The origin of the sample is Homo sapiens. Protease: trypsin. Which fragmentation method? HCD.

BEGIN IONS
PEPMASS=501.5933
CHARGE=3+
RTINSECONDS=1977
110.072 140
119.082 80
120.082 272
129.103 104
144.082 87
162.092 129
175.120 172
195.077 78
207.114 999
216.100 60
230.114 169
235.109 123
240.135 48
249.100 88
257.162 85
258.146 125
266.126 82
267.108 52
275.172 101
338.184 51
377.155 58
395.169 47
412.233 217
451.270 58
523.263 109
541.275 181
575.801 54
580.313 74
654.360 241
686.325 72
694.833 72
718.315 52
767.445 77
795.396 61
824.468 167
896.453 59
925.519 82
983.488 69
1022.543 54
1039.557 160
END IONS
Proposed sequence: SFTQNTGLIEHQK [very high]
Formula: C65H103N19O22 | Protein match: Zinc finger protein with KRAB and SCAN domains 3 (ZKSCAN3, Q9BRR0) | Location: 488-500
Peak annotations:
mz,ion
275.172,y2
412.233,y3
541.275,y4
654.360,y5
767.445,y6
824.468,y7
925.519,y8
1039.557,y9
235.109,b2
129.103,y1-H2O
257.162,y2-H2O
258.146,y2-NH3
523.263,y4-H2O
575.801,y10-NH3++
718.315,b7-H2O
207.114,a2
216.100,NT internal
230.114,TQ internal
249.100,EH-H2O internal
266.126,HQ internal
267.108,EH internal
377.155,EHQ-H2O internal
395.169,EHQ internal
110.072,imm. H
120.082,imm. F